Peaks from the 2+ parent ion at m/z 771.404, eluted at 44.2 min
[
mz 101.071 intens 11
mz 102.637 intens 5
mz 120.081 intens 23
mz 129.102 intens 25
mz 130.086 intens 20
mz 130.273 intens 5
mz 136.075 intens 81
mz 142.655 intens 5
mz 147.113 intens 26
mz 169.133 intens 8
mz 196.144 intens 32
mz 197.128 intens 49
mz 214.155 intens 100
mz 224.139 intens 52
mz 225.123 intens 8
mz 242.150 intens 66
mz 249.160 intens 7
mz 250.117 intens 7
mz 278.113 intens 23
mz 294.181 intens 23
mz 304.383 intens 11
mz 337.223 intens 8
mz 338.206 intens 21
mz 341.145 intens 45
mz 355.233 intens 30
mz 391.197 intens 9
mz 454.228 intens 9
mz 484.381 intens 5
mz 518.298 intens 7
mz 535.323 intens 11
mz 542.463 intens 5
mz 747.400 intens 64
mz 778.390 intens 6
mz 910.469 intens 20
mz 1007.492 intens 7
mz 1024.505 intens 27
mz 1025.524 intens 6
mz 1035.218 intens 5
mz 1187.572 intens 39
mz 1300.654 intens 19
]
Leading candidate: QLIYNYPDQLFK
How sure: likely
Alternative assignments: QLIYNYPDQIFK, long shot
I/L variants: identical fragment masses.
Precursor neutral mass: 1540.793 Da
Fragment annotation for the first candidate: 214.155 is a2, 136.075 is Y immonium, 242.150 is b2, 747.400 is y6, 224.139 is b2-H2O, 341.145 is PDQ internal, 1187.572 is y9, 355.233 is b3, 1024.505 is y8, 147.113 is y1, 129.102 is y1-H2O, 120.081 is F immonium, 294.181 is y2, 278.113 is YN internal, 338.206 is b3-NH3, 130.086 is y1-NH3, 910.469 is y7, 1300.654 is y10, 101.071 is a1, 535.323 is y4, 454.228 is PDQL internal, 391.197 is IYN internal, 337.223 is b3-H2O, 225.123 is b2-NH3, 518.298 is b4, 1007.492 is b8, 250.117 is YN-CO internal

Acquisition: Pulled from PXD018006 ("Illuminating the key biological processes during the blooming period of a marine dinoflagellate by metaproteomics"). Sample organism: Prorocentrum donghaiense. Sample details: material: cells (field phytoplankton); setting: coastal sea, dinoflagellate bloom area; extract: tryptic peptides, high-pH reversed-phase fraction. Peptides were produced with trypsin as the protease. Mass spectrometer Q Exactive HF, fragmentation HCD.